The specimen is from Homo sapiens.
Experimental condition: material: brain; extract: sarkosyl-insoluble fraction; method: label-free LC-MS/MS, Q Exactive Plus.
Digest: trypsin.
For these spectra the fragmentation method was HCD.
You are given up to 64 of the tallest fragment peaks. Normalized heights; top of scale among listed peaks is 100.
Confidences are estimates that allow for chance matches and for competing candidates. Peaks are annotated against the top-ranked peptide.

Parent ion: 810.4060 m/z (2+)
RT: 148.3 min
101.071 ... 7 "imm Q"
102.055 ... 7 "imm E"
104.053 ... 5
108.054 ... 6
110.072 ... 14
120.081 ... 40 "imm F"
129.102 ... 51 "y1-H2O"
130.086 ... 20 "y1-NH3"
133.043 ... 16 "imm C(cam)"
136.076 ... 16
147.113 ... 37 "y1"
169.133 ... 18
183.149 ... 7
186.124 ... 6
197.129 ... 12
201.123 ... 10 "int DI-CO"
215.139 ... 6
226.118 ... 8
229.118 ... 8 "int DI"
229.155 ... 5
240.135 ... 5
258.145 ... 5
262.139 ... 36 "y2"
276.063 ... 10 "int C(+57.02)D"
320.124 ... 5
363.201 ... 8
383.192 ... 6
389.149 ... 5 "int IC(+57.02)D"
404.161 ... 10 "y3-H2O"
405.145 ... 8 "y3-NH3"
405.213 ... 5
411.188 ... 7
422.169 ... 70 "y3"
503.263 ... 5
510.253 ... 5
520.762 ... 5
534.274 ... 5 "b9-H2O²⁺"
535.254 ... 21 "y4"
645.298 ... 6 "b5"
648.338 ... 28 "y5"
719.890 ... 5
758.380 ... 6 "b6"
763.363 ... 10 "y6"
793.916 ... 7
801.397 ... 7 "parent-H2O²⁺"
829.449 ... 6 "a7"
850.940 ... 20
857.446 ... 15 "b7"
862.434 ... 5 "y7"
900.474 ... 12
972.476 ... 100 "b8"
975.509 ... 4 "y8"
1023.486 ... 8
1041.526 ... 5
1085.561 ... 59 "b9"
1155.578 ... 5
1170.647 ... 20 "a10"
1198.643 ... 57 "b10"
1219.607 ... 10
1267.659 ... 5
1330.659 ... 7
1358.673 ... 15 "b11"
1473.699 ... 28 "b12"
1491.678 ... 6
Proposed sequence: (-17.03)-QTFERLVDIIC(+57.02)DK - 99%
Mass error: -3.1 ppm; Matched intensity: 75%; Backbone bonds with an ion: 8 of 12; Neutral mass: 1618.797 Da; Order not fixed by the main ion series: Q1-R5